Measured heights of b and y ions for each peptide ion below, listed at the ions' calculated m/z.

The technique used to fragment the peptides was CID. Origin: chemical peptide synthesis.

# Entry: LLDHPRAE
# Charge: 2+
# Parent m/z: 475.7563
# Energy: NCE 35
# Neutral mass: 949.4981
ProductMz|Abundance (%)|assignment
219.098|6|y2
227.175|20|b2
236.629|7|y4^2+
240.134|1|b4^2+
305.159|67|y5^2+
342.202|23|b3
362.672|98|y6^2+
366.711|20|b6^2+
375.199|9|y3
402.230|13|b7^2+
419.214|59|y7^2+
472.251|21|y4
576.314|2|b5
609.310|72|y5
724.337|100|y6
732.415|6|b6
837.421|6|y7
//

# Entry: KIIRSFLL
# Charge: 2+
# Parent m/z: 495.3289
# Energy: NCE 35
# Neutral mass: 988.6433
ProductMz|Abundance (%)|assignment
242.186|3|b2
245.186|8|y2
355.270|2|b3
373.240|7|b6^2+
429.782|100|b7^2+
431.281|3|y7^2+
479.286|2|y4
511.371|8|b4
598.404|4|b5
635.388|10|y5
745.472|16|b6
748.472|62|y6
858.556|13|b7
861.556|55|y7
//

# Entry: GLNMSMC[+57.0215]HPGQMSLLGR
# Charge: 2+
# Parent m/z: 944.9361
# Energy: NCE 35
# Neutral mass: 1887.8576
ProductMz|Abundance (%)|assignment
345.224|1|y3
458.309|3|y4
503.228|1|b5
545.341|6|y5
628.305|2|y11^2+
634.269|2|b6
676.381|8|y6
693.826|4|y12^2+
737.342|7|y13^2+
794.299|5|b7
802.862|9|y14^2+
804.440|3|y7
859.883|15|y15^2+
861.461|8|y8
916.425|1|y16^2+
931.358|40|b8
958.514|100|y9
1028.411|2|b9
1085.432|3|b10
1095.573|23|y10
1213.491|5|b11
1255.603|16|y11
1344.532|6|b12
1386.644|7|y12
1431.564|2|b13
1473.676|6|y13
1544.648|4|b14
1657.732|5|b15
1714.753|2|b16
//

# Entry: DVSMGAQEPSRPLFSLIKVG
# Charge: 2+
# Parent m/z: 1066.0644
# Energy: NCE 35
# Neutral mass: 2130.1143
ProductMz|Abundance (%)|assignment
561.234|2|b6
616.403|1|y6
684.832|1|b13^2+
689.292|2|b7
758.367|2|b14^2+
763.471|1|y7
785.951|2|y14^2+
801.883|5|b15^2+
818.335|6|b8
821.470|1|y15^2+
849.981|13|y16^2+
858.425|10|b16^2+
915.388|13|b9
959.017|6|y18^2+
973.608|4|y9
979.014|3|b18^2+
1008.551|19|y19^2+
1028.548|100|b19^2+
1129.709|1|y10
1158.521|11|b11
1313.794|17|y12
1368.658|4|b13
1442.837|3|y13
1515.726|7|b14
1570.895|2|y14
1602.758|3|b15
1698.954|2|y16
1715.842|10|b16
1828.926|19|b17
1829.994|10|y17
//

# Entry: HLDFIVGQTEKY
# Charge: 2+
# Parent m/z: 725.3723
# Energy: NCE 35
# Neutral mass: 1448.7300
ProductMz|Abundance (%)|assignment
251.150|43|b2
310.176|20|y2
366.177|21|b3
439.219|6|y3
469.253|2|y8^2+
506.267|3|b9^2+
513.246|25|b4
540.266|21|y4
542.787|1|y9^2+
626.330|67|b5
634.835|7|b11^2+
668.325|4|y5
782.420|10|b7
824.415|48|y7
910.478|34|b8
937.499|21|y8
1011.526|17|b9
1084.567|40|y9
1140.568|55|b10
1199.594|100|y10
1268.663|4|b11
1312.678|21|y11
//

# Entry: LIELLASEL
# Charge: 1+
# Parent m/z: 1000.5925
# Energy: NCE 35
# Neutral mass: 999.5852
ProductMz|Abundance (%)|assignment
356.218|2|b3
469.302|5|b4
532.298|5|y5
582.386|14|b5
645.382|5|y6
653.423|28|b6
740.455|20|b7
869.498|100|b8
887.508|15|y8
//

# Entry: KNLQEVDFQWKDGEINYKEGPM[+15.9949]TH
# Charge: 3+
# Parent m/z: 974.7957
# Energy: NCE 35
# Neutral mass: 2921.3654
ProductMz|Abundance (%)|assignment
356.229|5|b3
484.288|5|b4
489.721|3|y8^2+
501.213|11|y4
546.743|5|y9^2+
558.234|37|y5
603.285|11|y10^2+
613.330|11|b5
687.277|24|y6
696.317|42|y12^2+
708.867|3|b11^2+
712.399|26|b6
753.830|18|y13^2+
766.381|58|b12^2+
794.891|5|b13^2+
815.372|37|y7
817.878|16|y14^2+
827.426|76|b7
859.413|34|b14^2+
910.917|32|y15^2+
915.955|26|b15^2+
978.435|5|y8
1048.481|100|y17^2+
1054.508|29|b17^2+
1092.478|58|y9
1102.553|39|b9
1105.994|45|y18^2+
1118.555|42|b18^2+
1155.528|42|y19^2+
1183.077|55|b19^2+
1205.562|32|y10
1211.587|29|b20^2+
1220.050|39|y20^2+
1284.079|16|y21^2+
1288.632|32|b10
1333.631|24|b22^2+
1334.604|18|y11
1340.621|42|y22^2+
1384.155|39|b23^2+
1391.626|37|y12
1397.642|37|y23^2+
1416.727|11|b11
1506.653|18|y13
1531.754|18|b12
1634.748|5|y14
1717.818|3|b14
//